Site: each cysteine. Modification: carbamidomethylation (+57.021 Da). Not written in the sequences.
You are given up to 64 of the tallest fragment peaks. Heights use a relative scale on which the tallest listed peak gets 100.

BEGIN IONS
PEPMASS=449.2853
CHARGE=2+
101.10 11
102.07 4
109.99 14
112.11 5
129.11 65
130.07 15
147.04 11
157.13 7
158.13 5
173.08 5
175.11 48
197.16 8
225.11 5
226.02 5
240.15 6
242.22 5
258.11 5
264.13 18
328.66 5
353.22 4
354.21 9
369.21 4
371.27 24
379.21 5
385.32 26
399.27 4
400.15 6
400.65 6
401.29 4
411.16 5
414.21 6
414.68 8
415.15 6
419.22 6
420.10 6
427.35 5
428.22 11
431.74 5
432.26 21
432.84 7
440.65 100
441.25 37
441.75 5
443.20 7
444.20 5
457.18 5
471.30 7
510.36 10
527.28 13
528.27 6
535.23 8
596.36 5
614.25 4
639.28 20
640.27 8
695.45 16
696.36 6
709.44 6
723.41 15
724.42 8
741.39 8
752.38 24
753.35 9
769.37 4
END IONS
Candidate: KLERPVR (prob. 0.99)
Mods: none
Monoisotopic mass: 896.5556 Da
Explained intensity: 55%
Protein: Protein S100-A14 (S100A14, Q9HCY8)
Residues: 96-102
Peptide ends: one end was not made by the enzyme
Residues whose order the peaks leave open: E3-V6
Peak labels: a1 at 101.10, y1-H2O at 157.13, y1 at 175.11, b2-NH3 at 225.11, b2 at 242.22, y4 2+ or b4 2+ at 264.13, b3-NH3 or y3-NH3 at 354.21, y3 or b3 at 371.27, y6 2+ at 385.32, p-H2O 2+ at 440.65, p-NH3 2+ at 441.25, b4-NH3 or y4-NH3 at 510.36, y4 or b4 at 527.28, a5 at 596.36, y5-NH3 at 639.28, y5-NH3 iso1 at 640.27, a6 at 695.45, b6 at 723.41, b6 iso1 at 724.42, y6-NH3 at 752.38, y6-NH3 iso1 at 753.35, y6 at 769.37

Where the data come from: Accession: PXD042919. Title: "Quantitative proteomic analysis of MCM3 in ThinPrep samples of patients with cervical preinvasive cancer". The analysed material came from Homo sapiens. The sample: material: cervical cytology cells (ThinPrep liquid-based sample); method: Orbitrap Fusion Lumos, DDA. The proteins were cleaved with trypsin. MS2 resolution: low (0.5 m/z tolerance).